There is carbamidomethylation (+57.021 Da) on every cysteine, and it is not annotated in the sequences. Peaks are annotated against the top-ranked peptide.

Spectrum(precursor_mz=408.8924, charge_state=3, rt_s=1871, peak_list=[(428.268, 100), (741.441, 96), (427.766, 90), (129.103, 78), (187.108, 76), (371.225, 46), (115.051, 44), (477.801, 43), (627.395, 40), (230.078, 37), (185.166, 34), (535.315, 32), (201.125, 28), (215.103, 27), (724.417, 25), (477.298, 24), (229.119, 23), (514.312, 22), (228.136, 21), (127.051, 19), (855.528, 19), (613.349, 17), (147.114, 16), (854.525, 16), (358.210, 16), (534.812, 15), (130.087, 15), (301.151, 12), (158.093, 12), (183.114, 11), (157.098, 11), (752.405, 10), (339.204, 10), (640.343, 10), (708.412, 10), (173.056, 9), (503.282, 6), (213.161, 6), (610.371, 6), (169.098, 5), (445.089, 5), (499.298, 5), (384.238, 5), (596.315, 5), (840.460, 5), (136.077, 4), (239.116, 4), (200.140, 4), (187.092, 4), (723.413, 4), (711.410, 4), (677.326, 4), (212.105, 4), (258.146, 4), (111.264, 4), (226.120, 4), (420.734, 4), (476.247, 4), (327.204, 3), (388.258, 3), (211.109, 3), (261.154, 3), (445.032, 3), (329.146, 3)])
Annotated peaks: 147.114 [y1], 261.154 [y2], 358.210 [y3], 514.312 [y4], 627.395 [y5], 741.441 [y6], 371.225 [y6^2], 854.525 [y7], 427.766 [y7^2], 477.298 [y8^2], 534.812 [y9^2], 129.103 [y1-H2O], 130.087 [y1-NH3], 610.371 [y5-NH3], 724.417 [y6-NH3], 327.204 [internal VIN], 384.238 [internal NLR]
Peptide matches:
1. [Acetyl]-GGDVINLRPNK (confidence 90%)
Modified residues: acetylation on the N-terminus | Molecular formula: C52H89N17O17 | Mass error: -5.6 ppm | Intensity explained: 42% | Taxon: Homo sapiens | Measured neutral mass: 1223.655 Da

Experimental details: Source species: Homo sapiens. For these spectra the fragmentation method was HCD.